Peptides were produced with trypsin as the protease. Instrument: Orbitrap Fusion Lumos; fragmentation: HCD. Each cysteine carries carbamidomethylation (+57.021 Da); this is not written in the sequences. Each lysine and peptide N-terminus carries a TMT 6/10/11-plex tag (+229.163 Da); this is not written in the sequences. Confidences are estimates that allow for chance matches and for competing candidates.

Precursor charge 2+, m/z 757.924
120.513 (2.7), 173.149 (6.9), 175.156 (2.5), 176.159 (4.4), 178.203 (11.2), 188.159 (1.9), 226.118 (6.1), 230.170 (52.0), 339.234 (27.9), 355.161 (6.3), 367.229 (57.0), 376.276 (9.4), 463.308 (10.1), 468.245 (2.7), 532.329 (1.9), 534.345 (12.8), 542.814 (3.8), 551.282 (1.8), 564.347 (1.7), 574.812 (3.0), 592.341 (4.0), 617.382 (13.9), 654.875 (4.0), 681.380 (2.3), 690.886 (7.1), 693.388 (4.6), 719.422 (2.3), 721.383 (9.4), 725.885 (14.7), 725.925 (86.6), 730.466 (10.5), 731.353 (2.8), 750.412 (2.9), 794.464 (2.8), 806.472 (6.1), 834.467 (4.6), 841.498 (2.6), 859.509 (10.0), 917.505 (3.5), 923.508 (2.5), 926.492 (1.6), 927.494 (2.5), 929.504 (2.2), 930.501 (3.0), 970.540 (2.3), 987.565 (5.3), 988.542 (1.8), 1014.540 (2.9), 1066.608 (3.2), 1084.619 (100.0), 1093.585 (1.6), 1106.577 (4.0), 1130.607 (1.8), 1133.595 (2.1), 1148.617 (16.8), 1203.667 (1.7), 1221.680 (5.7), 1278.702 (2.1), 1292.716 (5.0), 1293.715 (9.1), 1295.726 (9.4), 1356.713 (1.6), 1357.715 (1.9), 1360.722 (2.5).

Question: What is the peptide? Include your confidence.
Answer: HPQELM[Oxidation]ASK (prob. 0.99)

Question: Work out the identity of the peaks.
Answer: 230.170: whole tag, 339.234: a1, 355.161: int(PQE), 367.229: b1, 376.276: y1, 463.308: y2, 468.245: int(PQEL), 534.345: y3, 542.814: y8-CH4SO^2, 564.347: a3, 574.812: y8^2, 592.341: b3, 617.382: y4-CH4SO, 681.380: y4, 693.388: a4, 721.383: b4, 725.925: prec-CH4SO^2, 730.466: y5-CH4SO, 794.464: y5, 806.472: a5, 834.467: b5, 859.509: y6-CH4SO, 917.505: b6-CH4SO, 923.508: y6, 987.565: y7-CH4SO, 988.542: b7-CH4SO, 1084.619: y8-CH4SO, 1130.607: y8-H2O, 1148.617: y8